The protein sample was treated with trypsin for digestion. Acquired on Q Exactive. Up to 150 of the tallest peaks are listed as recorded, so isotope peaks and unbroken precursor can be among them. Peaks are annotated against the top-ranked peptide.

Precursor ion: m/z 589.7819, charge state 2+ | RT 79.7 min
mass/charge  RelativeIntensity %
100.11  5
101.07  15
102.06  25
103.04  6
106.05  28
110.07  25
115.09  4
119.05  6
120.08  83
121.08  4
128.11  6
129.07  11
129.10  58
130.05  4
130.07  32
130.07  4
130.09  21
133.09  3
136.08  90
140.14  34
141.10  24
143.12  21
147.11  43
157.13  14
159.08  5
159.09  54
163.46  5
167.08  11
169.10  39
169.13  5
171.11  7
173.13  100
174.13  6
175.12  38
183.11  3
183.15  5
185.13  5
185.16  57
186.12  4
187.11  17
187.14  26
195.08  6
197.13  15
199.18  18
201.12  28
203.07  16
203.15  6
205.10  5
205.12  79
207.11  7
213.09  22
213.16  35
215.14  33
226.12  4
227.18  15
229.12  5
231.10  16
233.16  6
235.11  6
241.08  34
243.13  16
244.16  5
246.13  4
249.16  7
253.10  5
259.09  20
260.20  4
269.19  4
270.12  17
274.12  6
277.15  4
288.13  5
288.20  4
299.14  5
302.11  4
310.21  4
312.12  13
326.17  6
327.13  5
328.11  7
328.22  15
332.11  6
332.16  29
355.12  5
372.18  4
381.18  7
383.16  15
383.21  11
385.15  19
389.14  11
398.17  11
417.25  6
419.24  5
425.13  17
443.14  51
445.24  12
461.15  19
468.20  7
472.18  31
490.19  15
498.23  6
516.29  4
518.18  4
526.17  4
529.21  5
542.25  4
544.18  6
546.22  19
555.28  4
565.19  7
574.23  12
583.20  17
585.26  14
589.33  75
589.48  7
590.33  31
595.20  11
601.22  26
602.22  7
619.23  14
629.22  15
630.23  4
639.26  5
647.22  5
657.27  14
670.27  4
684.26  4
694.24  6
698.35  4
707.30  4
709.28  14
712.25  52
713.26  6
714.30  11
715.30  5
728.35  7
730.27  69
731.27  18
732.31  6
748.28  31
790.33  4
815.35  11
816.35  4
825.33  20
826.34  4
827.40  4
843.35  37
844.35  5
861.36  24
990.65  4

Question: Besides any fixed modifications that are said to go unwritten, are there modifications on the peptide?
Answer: Negative.

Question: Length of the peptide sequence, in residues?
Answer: 10 residues long.

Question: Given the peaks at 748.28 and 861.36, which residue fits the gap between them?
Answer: The separation is 113.08, consistent with leucine or isoleucine (L/I) at residue mass 113.08.

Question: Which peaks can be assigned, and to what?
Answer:
106.05	y(1) +S
205.12	y(2) +V
259.09	b(2) +EE
461.15	b(4) +SD
647.22	b(5) +W
748.28	b(6) +T
861.36	b(7) +I
187.11	y(2)-H2O
241.08	b(2)-H2O
328.11	b(3)-H2O
443.14	b(4)-H2O
629.22	b(5)-H2O
730.27	b(6)-H2O
843.35	b(7)-H2O
102.06	a(1)
231.10	a(2)
310.21	int(TIL-H2O)
328.22	int(TIL)
332.11	int(ESD)
389.14	int(SDW)
490.19	int(SDWT)
159.09	immonium W
731.27	b(6)-H2O isotope
844.35	b(7)-H2O isotope

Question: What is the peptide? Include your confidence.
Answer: EESDWTILVS
Probability: 99%

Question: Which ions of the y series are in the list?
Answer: y1 and y2.

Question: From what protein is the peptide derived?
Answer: Branched-chain-amino-acid aminotransferase (BCAT1, A0A8D1PFG1), residues 450 to 459; the same sequence is also encoded elsewhere (other genes: 3).

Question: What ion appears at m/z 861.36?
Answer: The ion observed at m/z 861.36 is b(7). It represents the first 7 residues (EESDWTI), charge 1+.

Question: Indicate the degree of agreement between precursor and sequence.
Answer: Computed m/z 589.7824, giving -0.9 ppm error.